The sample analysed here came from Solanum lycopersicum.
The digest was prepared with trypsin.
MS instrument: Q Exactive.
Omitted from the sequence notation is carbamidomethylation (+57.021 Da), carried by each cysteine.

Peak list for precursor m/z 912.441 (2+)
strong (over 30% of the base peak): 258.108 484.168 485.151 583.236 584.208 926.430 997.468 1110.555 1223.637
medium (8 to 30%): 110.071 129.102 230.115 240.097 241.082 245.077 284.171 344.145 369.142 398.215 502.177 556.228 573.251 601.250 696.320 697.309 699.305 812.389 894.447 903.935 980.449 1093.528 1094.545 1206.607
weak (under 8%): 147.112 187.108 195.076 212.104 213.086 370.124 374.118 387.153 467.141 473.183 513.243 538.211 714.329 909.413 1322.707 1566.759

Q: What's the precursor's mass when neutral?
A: 1822.867 Da, calculated as (m/z − 1.00728) × 2.

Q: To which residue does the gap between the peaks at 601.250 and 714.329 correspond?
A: The gap comes to 113.079. The residue that fits is leucine or isoleucine (L/I), residue mass 113.084.

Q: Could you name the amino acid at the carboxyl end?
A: Lysine, symbol K.

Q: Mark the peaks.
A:
m/z 1110.555: y10
m/z 997.468: y9
m/z 1223.637: y11
m/z 485.151: b4-NH3
m/z 926.430: y8
m/z 258.108: b2
m/z 484.168: b4-H2O
m/z 583.236: b5-H2O
m/z 241.082: b2-NH3
m/z 980.449: y9-NH3
m/z 1093.528: y10-NH3
m/z 601.250: b5
m/z 699.305: y6
m/z 502.177: b4
m/z 903.935: parent-NH3++
m/z 573.251: a5
m/z 697.309: b6-NH3
m/z 398.215: y3
m/z 696.320: b6-H2O
m/z 812.389: y7
m/z 245.077: ED internal
m/z 344.145: EDV internal
m/z 369.142: b3-H2O
m/z 230.115: a2
m/z 240.097: b2-H2O
m/z 1206.607: y11-NH3
m/z 284.171: y2
m/z 110.071: imm(H)
m/z 129.102: y1-H2O
m/z 1322.707: y12
m/z 714.329: b6
m/z 909.413: y8-NH3
m/z 387.153: b3
m/z 513.243: y4
m/z 370.124: b3-NH3
m/z 147.112: y1
m/z 374.118: EED internal

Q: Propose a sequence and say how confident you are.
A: QEEDVIIANLDADNHK 0.99

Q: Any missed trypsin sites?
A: Count: 0.

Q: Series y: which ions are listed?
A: y1, y2, y3, y4, y6, y7, y8, y9, y10, y11 and y12.

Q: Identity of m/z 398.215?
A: The m/z 398.215 peak is y3, meaning the last 3 residues (NHK), charge 1+.